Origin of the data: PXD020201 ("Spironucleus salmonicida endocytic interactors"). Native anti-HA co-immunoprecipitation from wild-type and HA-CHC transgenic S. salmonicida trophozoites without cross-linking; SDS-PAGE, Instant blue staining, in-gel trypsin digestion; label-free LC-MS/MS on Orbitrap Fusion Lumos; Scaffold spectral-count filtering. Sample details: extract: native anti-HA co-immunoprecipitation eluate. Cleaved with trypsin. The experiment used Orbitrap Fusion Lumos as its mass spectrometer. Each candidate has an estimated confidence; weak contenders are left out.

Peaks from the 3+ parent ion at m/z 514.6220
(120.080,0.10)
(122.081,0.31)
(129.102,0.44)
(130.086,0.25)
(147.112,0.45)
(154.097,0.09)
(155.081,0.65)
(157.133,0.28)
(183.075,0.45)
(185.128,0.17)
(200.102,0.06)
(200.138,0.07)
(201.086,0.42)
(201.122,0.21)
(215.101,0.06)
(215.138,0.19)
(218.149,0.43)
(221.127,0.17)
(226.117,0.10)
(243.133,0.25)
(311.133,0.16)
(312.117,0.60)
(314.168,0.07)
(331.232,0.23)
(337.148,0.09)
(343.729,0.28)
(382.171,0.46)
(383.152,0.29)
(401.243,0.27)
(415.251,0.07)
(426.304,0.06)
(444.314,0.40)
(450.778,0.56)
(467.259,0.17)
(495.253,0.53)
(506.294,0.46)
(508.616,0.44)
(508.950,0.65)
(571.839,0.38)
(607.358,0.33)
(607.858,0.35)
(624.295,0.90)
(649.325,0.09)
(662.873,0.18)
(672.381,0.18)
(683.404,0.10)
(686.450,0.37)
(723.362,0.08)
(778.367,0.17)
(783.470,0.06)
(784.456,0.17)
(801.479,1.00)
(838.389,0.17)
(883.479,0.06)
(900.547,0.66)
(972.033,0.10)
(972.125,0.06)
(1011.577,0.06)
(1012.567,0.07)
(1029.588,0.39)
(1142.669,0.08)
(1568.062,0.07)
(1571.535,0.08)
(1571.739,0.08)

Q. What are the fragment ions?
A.
147.112,y1 +K
218.149,y2 +A
331.232,y3 +L
444.314,y4 +L
686.450,y6 +NK
343.729,y6++
801.479,y7 +D
401.243,y7++
900.547,y8 +V
450.778,y8++
1029.588,y9 +E
1142.669,y10 +L
571.839,y10++
607.358,y11++ +A
200.102,b2 +QA
129.102,y1-H2O
130.086,y1-NH3
200.138,y2-H2O
201.122,y2-NH3
426.304,y4-H2O
783.470,y7-H2O
784.456,y7-NH3
1011.577,y9-H2O
1012.567,y9-NH3
506.294,y9-H2O++
662.873,y12-H2O++
183.075,b2-NH3
311.133,b3-H2O
312.117,b3-NH3
382.171,b4-H2O
383.152,b4-NH3
495.253,b5-H2O
624.295,b6-H2O
723.362,b7-H2O
838.389,b8-H2O
508.616,precursor-H2O+++
157.133,internal AL-CO
185.128,internal AL
201.086,internal AE
215.101,internal VD
215.138,internal LE-CO
243.133,internal LE
314.168,internal EAL
508.950,precursor-H2O+++ M+1
607.858,y11++ M+1

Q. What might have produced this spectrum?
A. QAEALEVDNKLLAK (prob. 99%)

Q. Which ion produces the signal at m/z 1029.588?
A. It is y9 at m/z 1029.588: the last 9 residues (EVDNKLLAK), charge 1+.

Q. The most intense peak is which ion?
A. Assignment for m/z 801.479: y7, i.e. the last 7 residues (DNKLLAK), charge 1+.